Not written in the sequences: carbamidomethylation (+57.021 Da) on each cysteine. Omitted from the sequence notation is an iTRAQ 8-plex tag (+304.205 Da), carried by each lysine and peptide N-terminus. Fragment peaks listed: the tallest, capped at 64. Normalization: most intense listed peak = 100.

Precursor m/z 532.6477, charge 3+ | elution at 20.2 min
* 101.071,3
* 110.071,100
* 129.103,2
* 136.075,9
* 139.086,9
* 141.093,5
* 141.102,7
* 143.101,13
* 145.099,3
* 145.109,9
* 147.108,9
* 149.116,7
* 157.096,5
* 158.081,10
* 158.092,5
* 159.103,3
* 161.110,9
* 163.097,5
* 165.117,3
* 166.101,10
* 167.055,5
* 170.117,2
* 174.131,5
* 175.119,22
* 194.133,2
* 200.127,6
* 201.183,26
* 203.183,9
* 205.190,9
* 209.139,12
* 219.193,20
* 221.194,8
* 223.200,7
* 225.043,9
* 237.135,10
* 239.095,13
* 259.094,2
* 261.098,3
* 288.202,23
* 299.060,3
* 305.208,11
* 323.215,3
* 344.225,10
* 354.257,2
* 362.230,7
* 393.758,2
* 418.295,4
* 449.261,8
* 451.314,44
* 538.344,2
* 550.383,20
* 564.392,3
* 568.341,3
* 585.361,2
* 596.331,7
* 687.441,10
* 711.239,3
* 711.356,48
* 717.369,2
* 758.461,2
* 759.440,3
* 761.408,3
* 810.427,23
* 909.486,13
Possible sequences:
  GSFDVVHVK, 99%
PTMs: only the fixed ones; Chemical formula: C59[13C]14H118N18[15N]2O19; Calculated mass: 1594.9293 Da; Explained intensity: 48%; Bonds covered: 8 of 8; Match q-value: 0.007; Observed mass: 1594.921 Da; Peptide ends: one end was not made by the enzyme
Assigned peaks:
110.071  imm. H
209.139  int VH-28
237.135  int VH
344.225  y3^2
362.230  b1
393.758  y4^2
449.261  b2
451.314  y1
550.383  y2
568.341  a3
596.331  b3
687.441  y3
711.356  b4
810.427  b5
909.486  b6

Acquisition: Enzymatic digestion was performed using trypsin. Mass spectrometer used: Q Exactive.